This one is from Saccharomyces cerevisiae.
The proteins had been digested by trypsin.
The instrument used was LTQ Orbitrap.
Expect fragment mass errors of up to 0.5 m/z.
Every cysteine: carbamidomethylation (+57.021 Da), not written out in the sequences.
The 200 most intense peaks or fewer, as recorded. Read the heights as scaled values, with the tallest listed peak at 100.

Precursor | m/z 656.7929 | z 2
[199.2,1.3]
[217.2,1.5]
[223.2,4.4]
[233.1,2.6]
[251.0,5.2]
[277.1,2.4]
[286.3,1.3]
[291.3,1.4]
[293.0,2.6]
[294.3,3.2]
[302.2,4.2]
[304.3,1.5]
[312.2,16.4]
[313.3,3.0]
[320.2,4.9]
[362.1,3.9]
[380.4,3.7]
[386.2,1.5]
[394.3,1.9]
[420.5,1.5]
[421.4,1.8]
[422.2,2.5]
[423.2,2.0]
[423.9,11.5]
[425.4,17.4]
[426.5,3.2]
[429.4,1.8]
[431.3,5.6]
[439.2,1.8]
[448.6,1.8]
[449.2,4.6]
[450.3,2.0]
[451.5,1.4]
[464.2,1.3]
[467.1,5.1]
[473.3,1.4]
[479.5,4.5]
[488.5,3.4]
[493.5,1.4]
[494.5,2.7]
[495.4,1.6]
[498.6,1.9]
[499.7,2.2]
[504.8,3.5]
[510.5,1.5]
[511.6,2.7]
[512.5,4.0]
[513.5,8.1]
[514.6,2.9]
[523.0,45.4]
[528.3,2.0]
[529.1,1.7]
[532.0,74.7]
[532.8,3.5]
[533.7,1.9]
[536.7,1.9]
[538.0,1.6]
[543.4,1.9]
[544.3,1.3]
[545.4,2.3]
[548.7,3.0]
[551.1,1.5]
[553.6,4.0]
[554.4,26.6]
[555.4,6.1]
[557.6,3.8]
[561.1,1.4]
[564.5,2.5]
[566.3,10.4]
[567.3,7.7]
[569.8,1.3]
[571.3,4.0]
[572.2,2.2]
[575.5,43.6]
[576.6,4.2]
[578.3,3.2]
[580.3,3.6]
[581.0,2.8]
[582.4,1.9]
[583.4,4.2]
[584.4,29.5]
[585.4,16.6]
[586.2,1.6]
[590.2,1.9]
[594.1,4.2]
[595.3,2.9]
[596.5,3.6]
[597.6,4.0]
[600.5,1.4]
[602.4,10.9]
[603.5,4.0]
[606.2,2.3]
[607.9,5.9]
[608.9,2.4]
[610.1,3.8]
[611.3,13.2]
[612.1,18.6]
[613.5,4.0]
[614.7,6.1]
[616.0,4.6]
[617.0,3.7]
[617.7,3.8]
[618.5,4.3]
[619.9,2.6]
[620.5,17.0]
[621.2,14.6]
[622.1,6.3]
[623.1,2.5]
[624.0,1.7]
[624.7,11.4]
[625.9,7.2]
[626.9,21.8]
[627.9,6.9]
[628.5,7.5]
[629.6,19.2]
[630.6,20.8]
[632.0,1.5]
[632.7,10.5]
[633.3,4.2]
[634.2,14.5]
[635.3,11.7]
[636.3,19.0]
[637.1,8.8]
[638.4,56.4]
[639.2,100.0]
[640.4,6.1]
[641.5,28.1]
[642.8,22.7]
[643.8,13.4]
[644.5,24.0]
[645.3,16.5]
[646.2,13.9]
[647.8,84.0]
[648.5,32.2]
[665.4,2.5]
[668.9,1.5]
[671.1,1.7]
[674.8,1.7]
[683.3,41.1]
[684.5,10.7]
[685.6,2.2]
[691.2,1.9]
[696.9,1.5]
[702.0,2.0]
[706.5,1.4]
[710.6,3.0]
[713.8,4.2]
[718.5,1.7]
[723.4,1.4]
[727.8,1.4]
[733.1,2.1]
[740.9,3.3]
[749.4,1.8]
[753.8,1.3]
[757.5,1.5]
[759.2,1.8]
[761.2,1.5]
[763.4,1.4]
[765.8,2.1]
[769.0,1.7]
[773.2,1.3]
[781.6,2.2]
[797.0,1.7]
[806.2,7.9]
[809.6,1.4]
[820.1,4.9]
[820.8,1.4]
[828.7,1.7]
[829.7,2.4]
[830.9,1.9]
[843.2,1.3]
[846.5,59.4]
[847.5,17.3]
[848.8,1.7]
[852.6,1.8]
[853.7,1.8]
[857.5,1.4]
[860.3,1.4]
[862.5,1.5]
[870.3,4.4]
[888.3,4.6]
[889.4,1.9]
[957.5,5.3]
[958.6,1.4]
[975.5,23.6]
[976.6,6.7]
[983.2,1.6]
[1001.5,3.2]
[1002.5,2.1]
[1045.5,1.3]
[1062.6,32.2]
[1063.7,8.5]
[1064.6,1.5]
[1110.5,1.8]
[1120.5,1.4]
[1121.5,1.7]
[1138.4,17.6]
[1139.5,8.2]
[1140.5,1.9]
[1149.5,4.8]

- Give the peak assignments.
  312.2 (y2 +HR) | 425.4 (y3 +I) | 554.4 (y4 +E) | 683.3 (y5 +E) | 846.5 (y6 +Y) | 423.9 (y6(2+)) | 975.5 (y7 +E) | 1062.6 (y8 +S) | 532.0 (y8(2+)) | 575.5 (y9(2+) +S) | 1001.5 (b8) | 1138.4 (b9 +H) | 294.3 (y2-H2O) | 665.4 (y5-H2O) | 957.5 (y7-H2O) | 523.0 (y8-H2O(2+)) | 233.1 (b2-H2O) | 320.2 (b3-H2O) | 449.2 (b4-H2O) | 223.2 (a2) | 647.8 (precursor-H2O(2+)) | 426.5 (y3 M+1) | 555.4 (y4 M+1) | 684.5 (y5 M+1) | 847.5 (y6 M+1) | 958.6 (y7-H2O M+1) | 976.6 (y7 M+1) | 1002.5 (b8 M+1) | 1063.7 (y8 M+1) | 1139.5 (b9 M+1)

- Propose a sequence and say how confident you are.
  YSSEYEEIHR (near certain, 99%)

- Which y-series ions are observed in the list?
  y2, y3, y4, y5, y6, y7, y8 and y9.

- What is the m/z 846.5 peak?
  m/z 846.5 is due to y6, that is, the last 6 residues (YEEIHR), charge 1+.

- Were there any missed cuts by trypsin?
  Count: 0.

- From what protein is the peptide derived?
  Probable GTPase-activating protein GYL1 (GYL1, Q04322), residues 555 to 564.